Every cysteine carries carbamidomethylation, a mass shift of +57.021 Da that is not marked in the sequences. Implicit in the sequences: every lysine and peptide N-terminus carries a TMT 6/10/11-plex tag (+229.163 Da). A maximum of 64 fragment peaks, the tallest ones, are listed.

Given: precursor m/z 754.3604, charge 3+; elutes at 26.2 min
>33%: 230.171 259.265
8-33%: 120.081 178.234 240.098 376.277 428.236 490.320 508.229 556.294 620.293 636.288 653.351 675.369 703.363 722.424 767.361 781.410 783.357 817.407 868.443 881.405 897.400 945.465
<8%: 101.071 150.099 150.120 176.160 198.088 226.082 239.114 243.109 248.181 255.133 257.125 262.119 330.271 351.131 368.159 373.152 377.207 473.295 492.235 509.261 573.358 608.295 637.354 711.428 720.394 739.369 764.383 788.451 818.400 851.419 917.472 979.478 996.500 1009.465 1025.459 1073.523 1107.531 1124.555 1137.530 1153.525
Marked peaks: imm(Q) (101.071), imm(F) (120.081), cleaved tag (230.171), y1 (376.277), b1 (377.207), b2-CH4SO (428.236), y2-NH3 (473.295), y2 (490.320), b2 (492.235), b3-CH4SO (556.294), b3 (620.293), y3 (653.351), b4-CH4SO (703.363), a4 (739.369), y4-NH3 (764.383), b4 (767.361), y4 (781.410), b5-CH4SO (817.407), y5-NH3 (851.419), y5 (868.443), b5 (881.405), b6-CH4SO (945.465), y6-NH3 (979.478), y6 (996.500), b6 (1009.465), b7-CH4SO (1073.523), y7-NH3 (1107.531), y7 (1124.555), b7 (1137.530)
Sequence: M(ox)DQFNQQQQSQM(diox)NK, probable, 90%
Mods: oxidation on M1 and dioxidation on M12 | Chemical formula: C86[13C]8H151N25[15N]2O33S2 | Precursor error: -1.1 ppm | Explained intensity: 53% | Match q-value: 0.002 | Protein match: Spore coat protein F-like protein YhcQ (yhcQ, P54601) | Neutral mass: 2260.059 Da | Order not shown by the fragments: none

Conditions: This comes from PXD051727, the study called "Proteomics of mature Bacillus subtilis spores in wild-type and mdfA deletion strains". The sample analysed here came from Bacillus subtilis PY79. Sample conditions: strain: PY79; material: mature spores; extract: high pH reversed-phase peptide fraction; fraction: 3. Digestion was done with trypsin. Instrument | Orbitrap Fusion.